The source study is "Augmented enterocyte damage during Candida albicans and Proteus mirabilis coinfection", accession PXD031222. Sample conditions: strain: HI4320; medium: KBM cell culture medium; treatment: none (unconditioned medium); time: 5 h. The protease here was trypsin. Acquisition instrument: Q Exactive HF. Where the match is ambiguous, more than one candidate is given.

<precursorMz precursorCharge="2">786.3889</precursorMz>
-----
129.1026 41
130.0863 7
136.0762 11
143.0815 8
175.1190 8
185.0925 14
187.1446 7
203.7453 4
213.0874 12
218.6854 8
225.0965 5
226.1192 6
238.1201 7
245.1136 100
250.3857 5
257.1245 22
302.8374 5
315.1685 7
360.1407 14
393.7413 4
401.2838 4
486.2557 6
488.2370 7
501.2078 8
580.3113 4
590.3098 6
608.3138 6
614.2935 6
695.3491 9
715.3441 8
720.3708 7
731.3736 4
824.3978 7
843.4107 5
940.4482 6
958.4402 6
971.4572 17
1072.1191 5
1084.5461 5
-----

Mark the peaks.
{"245.1136": "y2+", "257.1245": "b3+", "971.4572": "b9+", "360.1407": "y3+", "185.0925": "internal DP-CO", "213.0874": "internal DP", "695.3491": "b7+", "143.0815": "b2+", "715.3441": "y12++", "501.2078": "internal HSFE", "824.3978": "b8-H2O+", "488.2370": "y4+", "590.3098": "b6-H2O+", "608.3138": "b6+", "486.2557": "internal EIKD", "1084.5461": "b10+", "225.0965": "internal HS"}

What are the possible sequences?
AANITHSFEIKDPE [near certain, 99%]

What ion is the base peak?
m/z 245.1136 is due to y2+, that is, the last 2 residues (PE), charge 1+.

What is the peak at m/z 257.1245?
The identity of the m/z 257.1245 peak is b3+: the first 3 residues (AAN), charge 1+.

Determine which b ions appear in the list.
b2, b3, b6, b7, b9 and b10.

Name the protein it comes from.
OsmC-like protein (PMI2819, B4EZ59, Proteus mirabilis), residues 122 to 135.